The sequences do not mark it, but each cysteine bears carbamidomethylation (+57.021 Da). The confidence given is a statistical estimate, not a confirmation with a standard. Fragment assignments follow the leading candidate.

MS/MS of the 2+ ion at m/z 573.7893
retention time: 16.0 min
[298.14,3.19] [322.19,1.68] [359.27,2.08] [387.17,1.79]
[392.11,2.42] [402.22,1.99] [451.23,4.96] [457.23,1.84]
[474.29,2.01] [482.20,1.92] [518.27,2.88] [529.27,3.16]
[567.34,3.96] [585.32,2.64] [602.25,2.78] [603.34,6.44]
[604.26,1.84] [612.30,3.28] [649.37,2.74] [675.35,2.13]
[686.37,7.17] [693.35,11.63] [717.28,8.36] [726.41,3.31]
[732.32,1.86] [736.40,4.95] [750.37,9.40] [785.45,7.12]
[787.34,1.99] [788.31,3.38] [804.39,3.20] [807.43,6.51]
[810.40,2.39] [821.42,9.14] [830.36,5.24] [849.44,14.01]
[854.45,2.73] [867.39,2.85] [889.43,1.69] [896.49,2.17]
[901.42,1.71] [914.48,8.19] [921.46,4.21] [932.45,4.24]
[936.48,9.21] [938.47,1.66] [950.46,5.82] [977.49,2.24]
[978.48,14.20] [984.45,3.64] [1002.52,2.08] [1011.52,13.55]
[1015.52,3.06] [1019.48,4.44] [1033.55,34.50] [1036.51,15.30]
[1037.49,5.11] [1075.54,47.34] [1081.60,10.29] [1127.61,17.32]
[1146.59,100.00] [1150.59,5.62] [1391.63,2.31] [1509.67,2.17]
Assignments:
mz,ion
1075.54,y9
978.48,y8
849.44,y7
750.37,y6
717.28,int. PEVM[+15.9949]ED
914.48,y8-CH4SO
686.37,y6-CH4SO
785.45,y7-CH4SO
603.34,y5
788.31,b7
298.14,b3
529.27,y9-H2O 2+
602.25,int. PEVM[+15.9949]E
585.32,y5-H2O
392.11,int. M[+15.9949]ED
359.27,y3
474.29,y4
Candidate: APEVM[+15.9949]EDLVK (prob. 0.99)
Modified residues: oxidation on M5
Formula: C49H83N11O18S
Precursor error: +0.2 ppm
Bond coverage: 7 of 9
Protein match: Visinin-like protein 1 (Vsnl1, P62761)
Taxon: Mus musculus
Observed mass: 1145.564 Da
Stretches of unproven order: L8-K10

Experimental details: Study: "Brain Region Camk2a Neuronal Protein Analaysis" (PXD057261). The material is from Mus musculus. Conditions of this sample: extract: BONCAT-labelled protein enrichment (DBCO beads). Digest: trypsin. The instrument in this experiment was timsTOF Pro.